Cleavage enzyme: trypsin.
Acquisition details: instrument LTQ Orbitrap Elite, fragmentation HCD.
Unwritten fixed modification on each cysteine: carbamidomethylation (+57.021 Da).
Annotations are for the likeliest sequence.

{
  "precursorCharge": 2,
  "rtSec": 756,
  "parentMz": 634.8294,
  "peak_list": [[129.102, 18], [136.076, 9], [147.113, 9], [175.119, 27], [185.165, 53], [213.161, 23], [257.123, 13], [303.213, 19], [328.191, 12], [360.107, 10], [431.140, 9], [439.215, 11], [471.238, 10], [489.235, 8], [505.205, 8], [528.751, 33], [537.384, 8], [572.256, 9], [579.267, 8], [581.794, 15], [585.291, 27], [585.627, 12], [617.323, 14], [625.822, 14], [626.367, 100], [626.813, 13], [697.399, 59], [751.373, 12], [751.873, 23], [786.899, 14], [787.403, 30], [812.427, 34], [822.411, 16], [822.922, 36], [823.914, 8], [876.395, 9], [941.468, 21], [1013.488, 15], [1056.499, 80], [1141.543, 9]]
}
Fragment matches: 175.119 y1 +R; 303.213 y2 +K; 626.367 y5 +PPE; 697.399 y6 +A; 812.427 y7 +D; 941.468 y8 +E; 471.238 y8²⁺; 1056.499 y9 +D; 528.751 y9²⁺; 585.291 y10²⁺ +L; 213.161 b2 +VL; 328.191 b3 +D; 572.256 b5 +ED; 439.215 b4-H2O; 185.165 a2; 625.822 p-H2O²⁺; 431.140 int(DEDA)
Top hit: VLDEDAPPEKR
Estimated confidence: almost certain, 99%
Close rivals: nothing close
Mods: none; Elemental formula: C54H89N15O20; Calculated mass: 1267.6408 Da; Mass error: +2.7 ppm; Explained intensity: 63%; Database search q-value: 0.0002; Measured neutral mass: 1267.644 Da